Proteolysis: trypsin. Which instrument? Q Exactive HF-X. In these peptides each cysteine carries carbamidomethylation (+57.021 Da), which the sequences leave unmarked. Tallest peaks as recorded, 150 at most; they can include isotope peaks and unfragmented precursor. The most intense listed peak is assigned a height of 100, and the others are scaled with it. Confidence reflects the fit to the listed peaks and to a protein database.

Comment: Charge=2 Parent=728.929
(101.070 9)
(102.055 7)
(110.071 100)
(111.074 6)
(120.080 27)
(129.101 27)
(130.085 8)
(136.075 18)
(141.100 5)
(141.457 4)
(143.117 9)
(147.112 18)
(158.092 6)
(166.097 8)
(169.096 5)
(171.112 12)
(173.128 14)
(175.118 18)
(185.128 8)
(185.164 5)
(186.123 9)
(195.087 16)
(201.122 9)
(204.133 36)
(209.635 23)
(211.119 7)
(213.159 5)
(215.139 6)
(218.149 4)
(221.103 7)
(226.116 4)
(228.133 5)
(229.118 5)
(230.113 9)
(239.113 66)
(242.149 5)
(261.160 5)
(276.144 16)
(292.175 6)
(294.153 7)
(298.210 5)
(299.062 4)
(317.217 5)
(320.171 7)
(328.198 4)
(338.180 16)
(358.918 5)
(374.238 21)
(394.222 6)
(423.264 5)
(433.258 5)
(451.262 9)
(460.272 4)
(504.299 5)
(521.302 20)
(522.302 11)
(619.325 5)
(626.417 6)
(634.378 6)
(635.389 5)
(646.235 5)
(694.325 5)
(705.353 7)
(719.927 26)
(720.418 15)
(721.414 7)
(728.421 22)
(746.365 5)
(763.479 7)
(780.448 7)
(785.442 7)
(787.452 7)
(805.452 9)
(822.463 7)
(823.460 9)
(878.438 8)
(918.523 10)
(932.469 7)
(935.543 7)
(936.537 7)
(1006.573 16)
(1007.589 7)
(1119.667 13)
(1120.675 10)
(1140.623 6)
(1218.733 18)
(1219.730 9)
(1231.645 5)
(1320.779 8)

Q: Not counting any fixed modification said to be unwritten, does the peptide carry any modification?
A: No, none.

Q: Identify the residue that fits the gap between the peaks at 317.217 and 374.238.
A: The peaks are 57.021 apart, matching glycine (G) with residue mass 57.021.

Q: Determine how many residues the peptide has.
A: The peptide has 14 residues.

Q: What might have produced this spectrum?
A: HTVIALTSIFGIGK, confident

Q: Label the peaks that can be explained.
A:
mz,ion
110.071,Imm-H
111.074,Imm-H isotope
120.080,Imm-F
129.101,y(1)-18
130.085,y(1)-17
143.117,internal GI-28
147.112,y(1)
171.112,internal GI
173.128,internal TV-28
185.128,internal IA
185.164,internal VI-28
186.123,y(2)-18
201.122,internal TV
204.133,y(2)
211.119,a(2)
213.159,internal VI
215.139,internal LT
221.103,b(2)-18
228.133,internal GIG
239.113,b(2)
261.160,internal IF
298.210,internal IAL
317.217,y(3)
320.171,b(3)-18
338.180,b(3)
374.238,y(4)
433.258,b(4)-18
451.262,b(4)
521.302,y(5)
522.302,y(5) isotope
634.378,y(6)
635.389,b(6)
719.927,precursor-18^2
720.418,precursor-17^2
805.452,b(8)-18
822.463,y(8)
823.460,b(8)
918.523,b(9)-18
935.543,y(9)
936.537,b(9)
1006.573,y(10)
1119.667,y(11)
1120.675,y(11) isotope
1140.623,b(11)
1218.733,y(12)
1219.730,y(12) isotope

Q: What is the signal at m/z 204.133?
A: What appears at m/z 204.133 is y(2), namely the last 2 residues (GK), charge 1+.

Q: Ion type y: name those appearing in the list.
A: y1, y2, y3, y4, y5, y6, y8, y9, y10, y11 and y12.

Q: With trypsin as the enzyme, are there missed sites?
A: Count: 0.